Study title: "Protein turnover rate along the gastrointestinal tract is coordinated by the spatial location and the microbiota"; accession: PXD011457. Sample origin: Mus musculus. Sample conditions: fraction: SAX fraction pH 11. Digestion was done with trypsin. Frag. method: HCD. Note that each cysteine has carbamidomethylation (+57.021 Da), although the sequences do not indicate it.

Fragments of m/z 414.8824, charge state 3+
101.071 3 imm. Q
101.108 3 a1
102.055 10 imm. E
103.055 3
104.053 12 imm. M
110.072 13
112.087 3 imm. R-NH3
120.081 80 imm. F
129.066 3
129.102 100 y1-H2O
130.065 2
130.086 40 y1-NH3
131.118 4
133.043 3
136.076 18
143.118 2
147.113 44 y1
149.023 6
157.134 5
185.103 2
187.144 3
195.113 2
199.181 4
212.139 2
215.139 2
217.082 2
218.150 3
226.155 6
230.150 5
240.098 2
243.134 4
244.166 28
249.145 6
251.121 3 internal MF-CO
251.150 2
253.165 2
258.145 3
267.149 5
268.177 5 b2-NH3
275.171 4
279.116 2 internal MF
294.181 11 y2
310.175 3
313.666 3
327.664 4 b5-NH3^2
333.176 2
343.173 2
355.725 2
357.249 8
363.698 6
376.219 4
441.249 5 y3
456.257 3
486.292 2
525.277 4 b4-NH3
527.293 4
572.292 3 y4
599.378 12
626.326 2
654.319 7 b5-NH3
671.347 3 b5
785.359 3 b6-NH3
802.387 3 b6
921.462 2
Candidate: KREQEMFFK 98%
Precursor error: +2.2 ppm; Intensity explained: 62%; Bond coverage: 4 of 8; Neutral mass: 1241.625 Da; Stretches of unproven order: K1-E5